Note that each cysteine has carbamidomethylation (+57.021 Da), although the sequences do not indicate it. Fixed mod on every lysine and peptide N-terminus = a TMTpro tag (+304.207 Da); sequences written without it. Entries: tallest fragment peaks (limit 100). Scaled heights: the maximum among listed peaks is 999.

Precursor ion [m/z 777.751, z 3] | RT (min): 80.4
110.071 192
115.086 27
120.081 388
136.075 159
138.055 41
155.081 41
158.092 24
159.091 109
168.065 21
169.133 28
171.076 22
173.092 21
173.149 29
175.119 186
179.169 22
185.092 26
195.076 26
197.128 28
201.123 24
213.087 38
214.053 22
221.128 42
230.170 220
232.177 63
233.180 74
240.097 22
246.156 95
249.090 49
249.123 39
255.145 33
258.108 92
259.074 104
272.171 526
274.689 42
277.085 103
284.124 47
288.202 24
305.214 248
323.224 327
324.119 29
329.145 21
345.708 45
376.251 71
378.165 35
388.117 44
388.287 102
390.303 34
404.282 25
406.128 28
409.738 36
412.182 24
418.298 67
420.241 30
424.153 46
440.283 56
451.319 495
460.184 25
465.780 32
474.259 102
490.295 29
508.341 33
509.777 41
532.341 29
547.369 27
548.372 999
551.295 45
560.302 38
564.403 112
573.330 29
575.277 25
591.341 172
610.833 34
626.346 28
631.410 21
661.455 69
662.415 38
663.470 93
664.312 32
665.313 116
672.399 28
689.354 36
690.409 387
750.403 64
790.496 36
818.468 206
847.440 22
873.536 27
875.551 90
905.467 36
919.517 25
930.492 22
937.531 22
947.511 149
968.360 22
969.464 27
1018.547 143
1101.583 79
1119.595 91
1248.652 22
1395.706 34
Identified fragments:
y1	451.32
y2	548.37
y2(2+)	274.69
y3	661.46
y4	790.50
y5	937.53
b1	376.25
b2	490.30
b3	591.34
b4	690.41
b5	818.47
b6	947.51
b7	1018.55
b8	1119.60
y5-CH4SO	873.54
y5-H2O	919.52
b3-H2O	573.33
b4-H2O	672.40
b6-NH3	930.49
b8-H2O	1101.58
b9-H2O	1248.65
a4	662.42
int. AT-H2O	155.08
int. AT	173.09
int. TV	201.12
int. TF-CO	221.13
int. QE-H2O	240.10
int. M[Oxidation]E-CO	249.09
int. TF	249.12
int. QE	258.11
int. M[Oxidation]E-H2O	259.07
int. M[Oxidation]E	277.09
int. QEA	329.15
imm F	120.08
intact tag	305.21
First choice: ANTVQEATFQM[Oxidation]ELPK
Match probability: 0.99
Next best: none
Formula: C90[13C]14H169N21[15N]4O32S; Monoisotopic mass: 2330.2437 Da; Share of listed intensity explained: 51%; Backbone bonds with an ion: 13 of 14; Source protein: Inter-alpha-trypsin inhibitor heavy chain H4 (ITIH4, Q14624); Location: 61-75; Precursor neutral mass: 2330.231 Da

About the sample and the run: Sample source (organism): Homo sapiens. Digestion: trypsin. MS instrument: Orbitrap Exploris 480 | fragmentation: HCD.